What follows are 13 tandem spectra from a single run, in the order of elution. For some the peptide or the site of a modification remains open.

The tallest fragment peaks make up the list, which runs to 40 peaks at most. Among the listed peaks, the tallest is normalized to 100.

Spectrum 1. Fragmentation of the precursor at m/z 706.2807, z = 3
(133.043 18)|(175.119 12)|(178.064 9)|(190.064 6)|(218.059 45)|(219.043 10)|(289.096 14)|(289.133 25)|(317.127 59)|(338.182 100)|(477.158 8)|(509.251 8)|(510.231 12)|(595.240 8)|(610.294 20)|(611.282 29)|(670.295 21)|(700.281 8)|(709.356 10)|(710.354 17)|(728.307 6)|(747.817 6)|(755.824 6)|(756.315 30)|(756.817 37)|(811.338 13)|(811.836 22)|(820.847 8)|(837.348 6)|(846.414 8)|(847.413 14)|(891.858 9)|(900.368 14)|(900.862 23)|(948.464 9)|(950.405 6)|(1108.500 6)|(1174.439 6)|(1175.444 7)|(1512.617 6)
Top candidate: C[Carbamidomethyl]GVC[Carbamidomethyl]QGDGSSC[Carbamidomethyl]THVTGN[Deamidated]YR at M+1
Probability: 0.90
Molecular formula: C81H126N28O33S3; Matched intensity: 81%; Bond coverage: 13 of 18
Fragment assignments:
(133.043 18) "a1"|(175.119 12) "y1"|(178.064 9) "?"|(190.064 6) "a2"|(218.059 45) "b2"|(219.043 10) "?"|(289.096 14) "int C[Carbamidomethyl]Q"|(289.133 25) "a3"|(317.127 59) "b3"|(338.182 100) "y2"|(477.158 8) "b4"|(509.251 8) "?"|(510.231 12) "y4"|(595.240 8) "?"|(610.294 20) "?"|(611.282 29) "y5"|(670.295 21) "y12++"|(700.281 8) "parent-NH3+++"|(709.356 10) "?"|(710.354 17) "y6"|(728.307 6) "?"|(747.817 6) "?"|(755.824 6) "?"|(756.315 30) "y14++"|(756.817 37) "y14++ isotope"|(811.338 13) "y15-H2O++"|(811.836 22) "y15-NH3++"|(820.847 8) "?"|(837.348 6) "?"|(846.414 8) "?"|(847.413 14) "y7"|(891.858 9) "y16-NH3++"|(900.368 14) "y16++"|(900.862 23) "y16++ isotope"|(948.464 9) "y8"|(950.405 6) "?"|(1108.500 6) "y9"|(1174.439 6) "?"|(1175.444 7) "?"|(1512.617 6) "?"

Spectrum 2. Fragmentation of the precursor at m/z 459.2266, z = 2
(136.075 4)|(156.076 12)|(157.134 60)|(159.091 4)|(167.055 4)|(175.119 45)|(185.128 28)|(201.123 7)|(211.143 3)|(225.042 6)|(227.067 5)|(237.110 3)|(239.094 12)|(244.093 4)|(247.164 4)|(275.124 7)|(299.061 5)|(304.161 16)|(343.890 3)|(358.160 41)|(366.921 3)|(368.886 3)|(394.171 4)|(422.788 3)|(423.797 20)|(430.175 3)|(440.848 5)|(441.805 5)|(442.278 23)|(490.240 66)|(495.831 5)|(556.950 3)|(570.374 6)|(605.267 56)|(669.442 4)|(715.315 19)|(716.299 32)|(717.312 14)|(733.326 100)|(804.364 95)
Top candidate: LAQDWER
Probability: 0.99
Molecular formula: C40H60N12O13; Mass error: -1.8 ppm; Matched intensity: 78%; Bond coverage: 6 of 6
Fragment assignments:
(136.075 4) "?"|(156.076 12) "?"|(157.134 60) "a2"|(159.091 4) "Imm-W"|(167.055 4) "?"|(175.119 45) "y1"|(185.128 28) "b2"|(201.123 7) "?"|(211.143 3) "?"|(225.042 6) "?"|(227.067 5) "?"|(237.110 3) "?"|(239.094 12) "?"|(244.093 4) "int QD"|(247.164 4) "?"|(275.124 7) "?"|(299.061 5) "?"|(304.161 16) "y2"|(343.890 3) "?"|(358.160 41) "y5-H2O++"|(366.921 3) "?"|(368.886 3) "?"|(394.171 4) "y6-NH3++"|(422.788 3) "?"|(423.797 20) "?"|(430.175 3) "int QDW"|(440.848 5) "?"|(441.805 5) "?"|(442.278 23) "?"|(490.240 66) "y3"|(495.831 5) "?"|(556.950 3) "?"|(570.374 6) "?"|(605.267 56) "y4"|(669.442 4) "?"|(715.315 19) "y5-H2O"|(716.299 32) "y5-NH3"|(717.312 14) "?"|(733.326 100) "y5"|(804.364 95) "y6"

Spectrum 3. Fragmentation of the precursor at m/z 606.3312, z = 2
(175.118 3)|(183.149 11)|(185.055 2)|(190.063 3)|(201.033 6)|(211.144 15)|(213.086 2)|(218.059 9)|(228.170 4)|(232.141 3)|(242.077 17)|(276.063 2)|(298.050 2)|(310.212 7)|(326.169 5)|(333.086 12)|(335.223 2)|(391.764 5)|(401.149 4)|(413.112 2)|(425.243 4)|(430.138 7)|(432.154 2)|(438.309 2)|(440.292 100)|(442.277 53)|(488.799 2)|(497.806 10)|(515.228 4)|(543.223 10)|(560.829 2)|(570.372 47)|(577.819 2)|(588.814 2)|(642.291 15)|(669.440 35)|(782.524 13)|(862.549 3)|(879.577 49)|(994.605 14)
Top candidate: unidentified

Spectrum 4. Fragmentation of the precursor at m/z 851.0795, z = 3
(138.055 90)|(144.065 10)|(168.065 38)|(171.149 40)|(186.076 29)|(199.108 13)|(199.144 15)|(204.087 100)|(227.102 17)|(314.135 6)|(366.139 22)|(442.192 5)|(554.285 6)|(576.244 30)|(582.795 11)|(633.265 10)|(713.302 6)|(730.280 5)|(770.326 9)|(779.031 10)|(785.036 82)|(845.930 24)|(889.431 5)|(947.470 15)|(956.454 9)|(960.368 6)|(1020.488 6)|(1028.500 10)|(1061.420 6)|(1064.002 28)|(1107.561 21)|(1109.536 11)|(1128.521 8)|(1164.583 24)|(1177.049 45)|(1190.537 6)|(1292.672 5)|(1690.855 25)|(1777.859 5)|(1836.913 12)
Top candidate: VVPESQC[Carbamidomethyl]QTETKPLAIH[Carbamidomethyl]PC[Carbamidomethyl]GDK
Probability: 0.20
Runners-up: VVPESQC[Carbamidomethyl]QTETK[Carbamidomethyl]PLAIHPC[Carbamidomethyl]GDK 0.15
Fragment assignments (top candidate):
(138.055 90) "?"|(144.065 10) "?"|(168.065 38) "?"|(171.149 40) "a2"|(186.076 29) "?"|(199.108 13) "?"|(199.144 15) "b2"|(204.087 100) "?"|(227.102 17) "?"|(314.135 6) "int PES"|(366.139 22) "?"|(442.192 5) "int PESQ"|(554.285 6) "?"|(576.244 30) "y5"|(582.795 11) "y10++"|(633.265 10) "?"|(713.302 6) "?"|(730.280 5) "int PESQC[Carbamidomethyl]Q"|(770.326 9) "y6"|(779.031 10) "?"|(785.036 82) "y20+++"|(845.930 24) "?"|(889.431 5) "?"|(947.470 15) "?"|(956.454 9) "y16++"|(960.368 6) "?"|(1020.488 6) "y17++"|(1028.500 10) "?"|(1061.420 6) "?"|(1064.002 28) "y18++"|(1107.561 21) "?"|(1109.536 11) "?"|(1128.521 8) "y19++"|(1164.583 24) "y10"|(1177.049 45) "y20++"|(1190.537 6) "?"|(1292.672 5) "y11"|(1690.855 25) "?"|(1777.859 5) "?"|(1836.913 12) "?"

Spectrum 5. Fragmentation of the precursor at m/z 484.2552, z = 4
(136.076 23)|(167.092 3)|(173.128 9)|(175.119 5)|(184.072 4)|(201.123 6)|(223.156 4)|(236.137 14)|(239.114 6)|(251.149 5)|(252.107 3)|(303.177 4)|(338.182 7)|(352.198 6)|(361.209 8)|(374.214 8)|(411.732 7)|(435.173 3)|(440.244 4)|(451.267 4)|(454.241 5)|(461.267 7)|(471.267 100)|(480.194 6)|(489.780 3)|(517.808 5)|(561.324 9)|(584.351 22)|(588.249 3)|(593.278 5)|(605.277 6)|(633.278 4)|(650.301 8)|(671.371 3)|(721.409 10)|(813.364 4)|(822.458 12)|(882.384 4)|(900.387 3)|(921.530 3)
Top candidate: [Carbamidomethyl]-GNNHLGYSLVTHIPAGAR
Probability: 0.50
Runners-up: GNNH[Carbamidomethyl]LGYSLVTHIPAGAR 0.20
Fragment assignments (top candidate):
(136.076 23) "Imm-Y"|(167.092 3) "?"|(173.128 9) "int SL-CO"|(175.119 5) "y1"|(184.072 4) "?"|(201.123 6) "int SL"|(223.156 4) "int HL-CO"|(236.137 14) "y5++"|(239.114 6) "int TH"|(251.149 5) "int HL"|(252.107 3) "int NH"|(303.177 4) "y3"|(338.182 7) "int VTH"|(352.198 6) "int THI"|(361.209 8) "y7++"|(374.214 8) "y4"|(411.732 7) "y8++"|(435.173 3) "?"|(440.244 4) "?"|(451.267 4) "int LVTH"|(454.241 5) "y5-NH3"|(461.267 7) "y9++"|(471.267 100) "y5"|(480.194 6) "b4"|(489.780 3) "?"|(517.808 5) "y10++"|(561.324 9) "y11++"|(584.351 22) "y6"|(588.249 3) "?"|(593.278 5) "b5"|(605.277 6) "?"|(633.278 4) "b6-NH3"|(650.301 8) "b6"|(671.371 3) "y13++"|(721.409 10) "y7"|(813.364 4) "b7"|(822.458 12) "y8"|(882.384 4) "b8-H2O"|(900.387 3) "b8"|(921.530 3) "y9"

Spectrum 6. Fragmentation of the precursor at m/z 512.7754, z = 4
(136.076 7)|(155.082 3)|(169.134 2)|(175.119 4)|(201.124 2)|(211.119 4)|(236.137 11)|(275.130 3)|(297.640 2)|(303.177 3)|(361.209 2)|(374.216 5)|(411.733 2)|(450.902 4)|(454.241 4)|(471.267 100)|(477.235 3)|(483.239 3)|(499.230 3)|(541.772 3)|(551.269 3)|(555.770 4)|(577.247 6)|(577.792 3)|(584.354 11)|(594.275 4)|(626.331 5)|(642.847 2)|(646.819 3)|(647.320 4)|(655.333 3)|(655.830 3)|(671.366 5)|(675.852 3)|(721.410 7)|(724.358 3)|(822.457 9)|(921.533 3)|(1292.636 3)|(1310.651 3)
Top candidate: [Carbamyl]-KGNNHLGYSLVTHIPAGAR
Probability: 0.90
Molecular formula: C89H142N30O26; Mass error: +0.7 ppm; Matched intensity: 84%; Bond coverage: 11 of 18
Fragment assignments:
(136.076 7) "Imm-Y"|(155.082 3) "?"|(169.134 2) "?"|(175.119 4) "y1"|(201.124 2) "int SL"|(211.119 4) "b2-H2O"|(236.137 11) "y5++"|(275.130 3) "?"|(297.640 2) "b5++"|(303.177 3) "y3"|(361.209 2) "y7++"|(374.216 5) "y4"|(411.733 2) "y8++"|(450.902 4) "?"|(454.241 4) "y5-NH3"|(471.267 100) "y5"|(477.235 3) "?"|(483.239 3) "?"|(499.230 3) "b9-NH3++"|(541.772 3) "?"|(551.269 3) "?"|(555.770 4) "b10-NH3++"|(577.247 6) "b5-NH3"|(577.792 3) "?"|(584.354 11) "y6"|(594.275 4) "b5"|(626.331 5) "y18+++"|(642.847 2) "?"|(646.819 3) "?"|(647.320 4) "?"|(655.333 3) "b12-H2O++"|(655.830 3) "b12-NH3++"|(671.366 5) "y13++"|(675.852 3) "?"|(721.410 7) "y7"|(724.358 3) "b13-NH3++"|(822.457 9) "y8"|(921.533 3) "y9"|(1292.636 3) "?"|(1310.651 3) "b12-NH3"

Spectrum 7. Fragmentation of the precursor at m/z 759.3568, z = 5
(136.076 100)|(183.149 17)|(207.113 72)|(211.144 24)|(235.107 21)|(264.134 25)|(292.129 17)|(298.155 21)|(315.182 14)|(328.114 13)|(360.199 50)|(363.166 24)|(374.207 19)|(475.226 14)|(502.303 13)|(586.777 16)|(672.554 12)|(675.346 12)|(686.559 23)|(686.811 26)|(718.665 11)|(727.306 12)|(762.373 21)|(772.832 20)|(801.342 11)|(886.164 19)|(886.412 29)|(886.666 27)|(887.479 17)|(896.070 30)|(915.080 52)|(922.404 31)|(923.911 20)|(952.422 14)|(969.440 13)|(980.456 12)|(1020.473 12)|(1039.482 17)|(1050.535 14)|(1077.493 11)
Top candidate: unidentified

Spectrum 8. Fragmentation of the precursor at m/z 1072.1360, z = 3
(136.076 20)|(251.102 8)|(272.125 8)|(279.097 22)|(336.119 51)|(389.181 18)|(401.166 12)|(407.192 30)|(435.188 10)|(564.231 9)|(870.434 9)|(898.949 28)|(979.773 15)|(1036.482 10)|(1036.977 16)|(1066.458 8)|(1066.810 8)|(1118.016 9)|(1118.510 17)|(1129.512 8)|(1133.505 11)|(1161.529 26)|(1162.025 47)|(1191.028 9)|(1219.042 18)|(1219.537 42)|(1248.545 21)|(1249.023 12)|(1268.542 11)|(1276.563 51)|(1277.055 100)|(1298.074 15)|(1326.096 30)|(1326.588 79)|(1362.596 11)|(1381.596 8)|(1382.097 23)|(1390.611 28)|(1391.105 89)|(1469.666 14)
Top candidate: YDGVEVDDSYC[Carbamidomethyl]DALTRPEPVH[Carbamidomethyl]EFC[Carbamidomethyl]AGR
Probability: 0.30
Runners-up: YDGVEVDDSYC[Carbamidomethyl]DALTRPEPVHE[Carbamidomethyl]FC[Carbamidomethyl]AGR 0.05
Fragment assignments (top candidate):
(136.076 20) "Imm-Y"|(251.102 8) "a2"|(272.125 8) "int DGV"|(279.097 22) "b2"|(336.119 51) "b3"|(389.181 18) "?"|(401.166 12) "int DGVE"|(407.192 30) "a4"|(435.188 10) "b4"|(564.231 9) "b5"|(870.434 9) "?"|(898.949 28) "y15++"|(979.773 15) "?"|(1036.482 10) "y17++"|(1036.977 16) "y17++ isotope"|(1066.458 8) "parent-NH3+++"|(1066.810 8) "?"|(1118.016 9) "y18++"|(1118.510 17) "y18++ isotope"|(1129.512 8) "y9"|(1133.505 11) "?"|(1161.529 26) "y19++"|(1162.025 47) "y19++ isotope"|(1191.028 9) "?"|(1219.042 18) "y20++"|(1219.537 42) "y20++ isotope"|(1248.545 21) "?"|(1249.023 12) "?"|(1268.542 11) "?"|(1276.563 51) "y21++"|(1277.055 100) "y21++ isotope"|(1298.074 15) "?"|(1326.096 30) "y22++"|(1326.588 79) "y22++ isotope"|(1362.596 11) "?"|(1381.596 8) "y23-H2O++"|(1382.097 23) "y23-NH3++"|(1390.611 28) "y23++"|(1391.105 89) "y23++ isotope"|(1469.666 14) "?"

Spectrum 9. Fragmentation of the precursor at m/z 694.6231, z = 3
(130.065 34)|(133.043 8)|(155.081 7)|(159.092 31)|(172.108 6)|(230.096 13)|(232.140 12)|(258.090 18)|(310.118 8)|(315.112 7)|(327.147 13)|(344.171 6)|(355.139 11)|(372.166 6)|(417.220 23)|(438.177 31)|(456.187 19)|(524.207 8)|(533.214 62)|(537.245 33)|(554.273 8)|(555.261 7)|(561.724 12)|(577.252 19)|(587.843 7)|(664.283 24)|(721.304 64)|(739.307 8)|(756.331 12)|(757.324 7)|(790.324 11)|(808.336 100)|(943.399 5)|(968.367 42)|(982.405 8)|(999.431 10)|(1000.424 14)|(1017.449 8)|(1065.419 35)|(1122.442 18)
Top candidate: [Carbamidomethyl]-QWTVSDWGPC[Carbamidomethyl]SGSC[Carbamidomethyl]GQGR
Probability: 0.35
Fragment assignments:
(130.065 34) "?"|(133.043 8) "Imm-C(cam)"|(155.081 7) "int GP"|(159.092 31) "Imm-W"|(172.108 6) "?"|(230.096 13) "int PC[Carbamidomethyl]-CO"|(232.140 12) "y2"|(258.090 18) "int PC[Carbamidomethyl]"|(310.118 8) "?"|(315.112 7) "int GPC[Carbamidomethyl]"|(327.147 13) "?"|(344.171 6) "a2"|(355.139 11) "b2-NH3"|(372.166 6) "b2"|(417.220 23) "y4"|(438.177 31) "?"|(456.187 19) "b3-NH3"|(524.207 8) "y10-H2O++"|(533.214 62) "y10++"|(537.245 33) "?"|(554.273 8) "b4-H2O"|(555.261 7) "b4-NH3"|(561.724 12) "y11++"|(577.252 19) "y5"|(587.843 7) "?"|(664.283 24) "y6"|(721.304 64) "y7"|(739.307 8) "?"|(756.331 12) "b6-H2O"|(757.324 7) "?"|(790.324 11) "y8-H2O"|(808.336 100) "y8"|(943.399 5) "b7-NH3"|(968.367 42) "y9"|(982.405 8) "?"|(999.431 10) "b8-H2O"|(1000.424 14) "b8-NH3"|(1017.449 8) "b8"|(1065.419 35) "y10"|(1122.442 18) "y11"

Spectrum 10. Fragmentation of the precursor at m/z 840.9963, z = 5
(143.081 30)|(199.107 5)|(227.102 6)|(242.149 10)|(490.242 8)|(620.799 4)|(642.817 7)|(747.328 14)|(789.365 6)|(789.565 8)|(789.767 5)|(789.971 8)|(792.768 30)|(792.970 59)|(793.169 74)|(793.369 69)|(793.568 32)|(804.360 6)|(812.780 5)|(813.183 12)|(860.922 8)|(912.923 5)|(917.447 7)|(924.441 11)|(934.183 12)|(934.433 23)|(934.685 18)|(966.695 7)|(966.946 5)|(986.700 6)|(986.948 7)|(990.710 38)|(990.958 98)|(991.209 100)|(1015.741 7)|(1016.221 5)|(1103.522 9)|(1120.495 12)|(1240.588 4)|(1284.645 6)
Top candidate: [Carbamyl]-VVPESQC[Carbamidomethyl]QTETKPLAIHPC[Carbamidomethyl]GDKNC[Carbamidomethyl]PAHWLAQDWER
Probability: 0.35
Fragment assignments:
(143.081 30) "b1"|(199.107 5) "?"|(227.102 6) "?"|(242.149 10) "b2"|(490.242 8) "y3"|(620.799 4) "y9++"|(642.817 7) "?"|(747.328 14) "y18+++"|(789.365 6) "?"|(789.565 8) "?"|(789.767 5) "?"|(789.971 8) "?"|(792.768 30) "y33^5"|(792.970 59) "y33^5 isotope"|(793.169 74) "y33^5 2nd isotope"|(793.369 69) "y33^5 3rd isotope"|(793.568 32) "?"|(804.360 6) "y6"|(812.780 5) "?"|(813.183 12) "?"|(860.922 8) "?"|(912.923 5) "?"|(917.447 7) "y7"|(924.441 11) "y23+++"|(934.183 12) "?"|(934.433 23) "?"|(934.685 18) "?"|(966.695 7) "?"|(966.946 5) "?"|(986.700 6) "?"|(986.948 7) "?"|(990.710 38) "?"|(990.958 98) "?"|(991.209 100) "?"|(1015.741 7) "?"|(1016.221 5) "?"|(1103.522 9) "y8"|(1120.495 12) "y18++"|(1240.588 4) "y9"|(1284.645 6) "?"

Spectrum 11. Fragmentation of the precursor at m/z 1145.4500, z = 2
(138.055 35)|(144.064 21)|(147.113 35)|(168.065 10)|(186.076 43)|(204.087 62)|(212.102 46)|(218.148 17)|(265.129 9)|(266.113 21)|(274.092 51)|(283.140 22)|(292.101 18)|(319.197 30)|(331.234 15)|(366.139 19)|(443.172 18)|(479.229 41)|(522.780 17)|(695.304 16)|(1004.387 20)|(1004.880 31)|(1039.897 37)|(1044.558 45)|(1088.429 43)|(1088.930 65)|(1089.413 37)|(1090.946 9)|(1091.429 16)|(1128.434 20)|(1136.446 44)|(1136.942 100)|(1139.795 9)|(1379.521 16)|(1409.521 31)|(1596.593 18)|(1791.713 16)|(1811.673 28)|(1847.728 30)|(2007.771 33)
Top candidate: NPAC[Carbamidomethyl]GPQWEMSEWSEC[Carbamidomethyl]TAK with a sodium ion in place of a proton (+21.982 Da) (unlocalised)
Probability: 0.90
Fragment assignments:
(138.055 35) "?"|(144.064 21) "?"|(147.113 35) "y1"|(168.065 10) "?"|(186.076 43) "?"|(204.087 62) "?"|(212.102 46) "b2"|(218.148 17) "y2"|(265.129 9) "b3-H2O"|(266.113 21) "b3-NH3"|(274.092 51) "?"|(283.140 22) "b3"|(292.101 18) "?"|(319.197 30) "y3"|(331.234 15) "?"|(366.139 19) "?"|(443.172 18) "b4"|(479.229 41) "y4"|(522.780 17) "?"|(695.304 16) "y6"|(1004.387 20) "y16++"|(1004.880 31) "?"|(1039.897 37) "y17++"|(1044.558 45) "?"|(1088.429 43) "y18++"|(1088.930 65) "y18++ isotope"|(1089.413 37) "?"|(1090.946 9) "?"|(1091.429 16) "?"|(1128.434 20) "?"|(1136.446 44) "parent-H2O++"|(1136.942 100) "parent-NH3++"|(1139.795 9) "?"|(1379.521 16) "y11"|(1409.521 31) "b12"|(1596.593 18) "?"|(1791.713 16) "?"|(1811.673 28) "b15"|(1847.728 30) "y15"|(2007.771 33) "y16"

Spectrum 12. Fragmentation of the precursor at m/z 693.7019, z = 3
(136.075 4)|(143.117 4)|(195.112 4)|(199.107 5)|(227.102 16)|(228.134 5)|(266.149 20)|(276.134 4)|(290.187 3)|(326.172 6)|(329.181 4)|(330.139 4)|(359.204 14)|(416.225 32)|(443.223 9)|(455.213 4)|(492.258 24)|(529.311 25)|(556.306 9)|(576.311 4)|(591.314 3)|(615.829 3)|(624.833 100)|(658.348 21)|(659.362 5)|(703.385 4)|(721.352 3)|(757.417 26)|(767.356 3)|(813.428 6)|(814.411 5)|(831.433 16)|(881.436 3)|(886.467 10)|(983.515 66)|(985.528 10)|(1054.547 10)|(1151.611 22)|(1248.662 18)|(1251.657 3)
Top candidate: LNSQLFQPPAPEVELGPSR
Probability: 0.99
Molecular formula: C93H147N25O29; Mass error: +2.0 ppm; Matched intensity: 93%; Bond coverage: 14 of 18
Fragment assignments:
(136.075 4) "?"|(143.117 4) "?"|(195.112 4) "int PP"|(199.107 5) "int PE-CO"|(227.102 16) "int PE"|(228.134 5) "b2"|(266.149 20) "int PPA"|(276.134 4) "int FQ"|(290.187 3) "?"|(326.172 6) "int PEV"|(329.181 4) "int SQL"|(330.139 4) "int NSQ"|(359.204 14) "y3"|(416.225 32) "y4"|(443.223 9) "b4"|(455.213 4) "int PEVE"|(492.258 24) "y9++"|(529.311 25) "y5"|(556.306 9) "b5"|(576.311 4) "y11++"|(591.314 3) "int PPAPEV"|(615.829 3) "y12-H2O++"|(624.833 100) "y12++"|(658.348 21) "y6"|(659.362 5) "?"|(703.385 4) "b6"|(721.352 3) "?"|(757.417 26) "y7"|(767.356 3) "?"|(813.428 6) "b7-H2O"|(814.411 5) "b7-NH3"|(831.433 16) "b7"|(881.436 3) "?"|(886.467 10) "y8"|(983.515 66) "y9"|(985.528 10) "?"|(1054.547 10) "y10"|(1151.611 22) "y11"|(1248.662 18) "y12"|(1251.657 3) "?"

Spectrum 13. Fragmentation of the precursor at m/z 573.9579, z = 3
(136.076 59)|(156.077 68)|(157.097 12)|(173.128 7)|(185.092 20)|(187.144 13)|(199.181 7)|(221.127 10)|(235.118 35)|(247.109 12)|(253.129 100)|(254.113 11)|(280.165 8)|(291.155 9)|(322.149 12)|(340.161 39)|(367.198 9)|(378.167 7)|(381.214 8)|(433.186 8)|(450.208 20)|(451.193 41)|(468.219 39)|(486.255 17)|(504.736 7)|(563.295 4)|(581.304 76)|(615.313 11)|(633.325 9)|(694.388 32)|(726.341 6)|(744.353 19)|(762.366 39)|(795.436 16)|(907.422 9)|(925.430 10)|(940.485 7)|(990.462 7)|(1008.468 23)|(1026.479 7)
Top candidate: SPSITFEYTLLQSPH
Probability: 0.99
Molecular formula: C79H118N18O25; Mass error: +0.2 ppm; Matched intensity: 89%; Bond coverage: 11 of 14
Fragment assignments:
(136.076 59) "Imm-Y"|(156.077 68) "y1"|(157.097 12) "a2"|(173.128 7) "?"|(185.092 20) "b2"|(187.144 13) "?"|(199.181 7) "?"|(221.127 10) "?"|(235.118 35) "y2-H2O"|(247.109 12) "?"|(253.129 100) "y2"|(254.113 11) "b3-H2O"|(280.165 8) "?"|(291.155 9) "y5++"|(322.149 12) "y3-H2O"|(340.161 39) "y3"|(367.198 9) "b4-H2O"|(378.167 7) "int TFE"|(381.214 8) "?"|(433.186 8) "?"|(450.208 20) "y4-H2O"|(451.193 41) "y4-NH3"|(468.219 39) "y4"|(486.255 17) "b5"|(504.736 7) "?"|(563.295 4) "y5-H2O"|(581.304 76) "y5"|(615.313 11) "b6-H2O"|(633.325 9) "b6"|(694.388 32) "y6"|(726.341 6) "?"|(744.353 19) "b7-H2O"|(762.366 39) "b7"|(795.436 16) "y7"|(907.422 9) "b8-H2O"|(925.430 10) "b8"|(940.485 7) "y8-H2O"|(990.462 7) "?"|(1008.468 23) "b9-H2O"|(1026.479 7) "b9"

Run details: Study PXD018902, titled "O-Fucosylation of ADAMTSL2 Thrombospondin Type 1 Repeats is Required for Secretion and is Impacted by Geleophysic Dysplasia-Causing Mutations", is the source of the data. The origin of the sample is Mus musculus. Sample conditions: strain: HEK293T (expression host); material: purified recombinant ADAMTSL2-Myc-6xHis protein. Proteins were proteolysed with trypsin. Instrument and fragmentation method: Q Exactive, HCD.